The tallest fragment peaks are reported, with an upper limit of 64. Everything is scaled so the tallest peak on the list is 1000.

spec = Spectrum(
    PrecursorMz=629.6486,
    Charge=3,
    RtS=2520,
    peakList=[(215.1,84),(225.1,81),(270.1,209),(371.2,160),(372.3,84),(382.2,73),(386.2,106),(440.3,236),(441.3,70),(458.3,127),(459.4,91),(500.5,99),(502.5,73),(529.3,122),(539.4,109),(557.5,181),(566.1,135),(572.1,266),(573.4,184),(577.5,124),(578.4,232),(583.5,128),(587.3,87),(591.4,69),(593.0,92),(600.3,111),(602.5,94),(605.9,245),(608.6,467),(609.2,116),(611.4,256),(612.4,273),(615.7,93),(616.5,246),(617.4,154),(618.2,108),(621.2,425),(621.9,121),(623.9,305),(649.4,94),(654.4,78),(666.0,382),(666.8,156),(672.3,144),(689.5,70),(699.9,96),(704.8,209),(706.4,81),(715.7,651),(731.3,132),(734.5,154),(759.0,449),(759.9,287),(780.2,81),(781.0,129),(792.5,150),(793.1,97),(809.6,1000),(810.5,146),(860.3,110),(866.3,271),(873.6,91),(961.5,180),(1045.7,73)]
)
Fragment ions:
b3 270.1
b4 371.2
b5 458.3
y10 2+ 608.6
precursor-H2O 3+ 623.9
b7-H2O 654.4
y11 2+ 666.0
b7 672.3
b13 2+ or y12-H2O 2+ 706.4
y12 2+ 715.7
y13 2+ 759.0
y14 2+ 809.6
Top hit: GVLTSVDPETFHQETAR
Estimated confidence: 0.90
Next best: none
PTMs: none; Theoretical neutral mass: 1885.9170 Da; Mass error: +3.7 ppm; Cleavages seen: 5 of 16; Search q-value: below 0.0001; Order taken from the database: G1-L3, P8-R17

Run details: The sample was sourced from Cutibacterium granulosum DSM 20700. The digesting enzyme was trypsin. Setup: Orbitrap Fusion Lumos, CID. Fragment m/z values are accurate only to about 0.5.